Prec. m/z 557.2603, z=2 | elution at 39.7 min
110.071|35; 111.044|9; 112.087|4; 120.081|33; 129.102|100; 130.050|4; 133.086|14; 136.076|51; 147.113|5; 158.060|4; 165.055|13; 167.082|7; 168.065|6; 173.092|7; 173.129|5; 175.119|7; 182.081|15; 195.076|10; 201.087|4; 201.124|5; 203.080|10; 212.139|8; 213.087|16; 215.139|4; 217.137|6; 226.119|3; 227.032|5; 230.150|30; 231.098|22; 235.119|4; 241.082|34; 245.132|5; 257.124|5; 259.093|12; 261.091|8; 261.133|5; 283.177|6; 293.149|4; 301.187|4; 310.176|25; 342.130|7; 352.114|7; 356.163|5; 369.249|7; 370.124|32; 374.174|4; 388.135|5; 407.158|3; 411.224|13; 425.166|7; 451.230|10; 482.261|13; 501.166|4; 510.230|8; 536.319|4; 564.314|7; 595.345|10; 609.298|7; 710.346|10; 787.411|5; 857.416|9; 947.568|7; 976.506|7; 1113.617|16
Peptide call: EEEMLATKY (prob. 99%)
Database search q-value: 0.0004; Taxon: Homo sapiens; Neutral mass: 1112.506 Da; Order not shown by the fragments: none
Annotation: 136.076 (immonium Y) | 182.081 (y1) | 231.098 (a2) | 241.082 (b2-H2O) | 259.093 (b2) | 283.177 (internal-ATK-H2O) | 293.149 (y2-NH3) | 301.187 (internal-ATK) | 310.176 (y2) | 356.163 (internal-EML-H2O) | 370.124 (b3-H2O) | 374.174 (internal-EML) | 388.135 (b3) | 411.224 (y3) | 482.261 (y4) | 501.166 (b4-H2O) | 595.345 (y5)
Probable second peptide in the scan: EEFTVRDGY [z=2] - 510.230 (y4) | 609.298 (y5) | 710.346 (y6) | 857.416 (y7)

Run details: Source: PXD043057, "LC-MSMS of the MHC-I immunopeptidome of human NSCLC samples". The sample material stems from Homo sapiens. Recorded for this sample: material: lung tumor tissue; clinical group: non-small cell lung carcinoma; extract: MHC class I immunoprecipitation (W6/32), eluted peptides. No protease digestion was performed before the peptides were measured. The mass spectrometer used for acquisition was orbitrap.